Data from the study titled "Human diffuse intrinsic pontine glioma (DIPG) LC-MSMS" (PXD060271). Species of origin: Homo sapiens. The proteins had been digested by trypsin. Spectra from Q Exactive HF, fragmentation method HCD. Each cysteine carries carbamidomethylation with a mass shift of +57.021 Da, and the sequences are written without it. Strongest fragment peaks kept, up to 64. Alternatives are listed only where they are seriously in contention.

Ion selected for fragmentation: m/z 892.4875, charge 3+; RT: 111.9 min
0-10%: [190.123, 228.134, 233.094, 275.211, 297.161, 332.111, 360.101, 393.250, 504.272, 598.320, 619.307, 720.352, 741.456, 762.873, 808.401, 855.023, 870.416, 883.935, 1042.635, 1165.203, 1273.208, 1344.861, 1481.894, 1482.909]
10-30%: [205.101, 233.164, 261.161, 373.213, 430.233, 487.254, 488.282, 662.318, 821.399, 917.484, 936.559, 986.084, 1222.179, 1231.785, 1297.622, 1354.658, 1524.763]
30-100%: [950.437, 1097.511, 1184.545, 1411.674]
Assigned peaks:
ion	m/z
y2	275.21
y11	1231.79
y12	1344.86
y13	1481.89
y13^2	741.46
y15^2	855.02
y16^2	936.56
y17^2	986.08
y18^2	1042.64
y21^2	1222.18
b2	233.09
a2	205.10
y13+i	1482.91
Top candidate: MTDDELVYNIHLAVNFLVSLLKK
P(correct): 90%
Other candidates: none
Modified residues: none
Formula: C123H199N29O35S
Matched intensity: 19%
Source protein: Large ribosomal subunit protein uL1 (RPL10A, P62906)
Taxon: Homo sapiens
Precursor neutral mass: 2674.441 Da
Residues the ladder does not order: M1-T2, D3-E5, N9-I10, A13-L21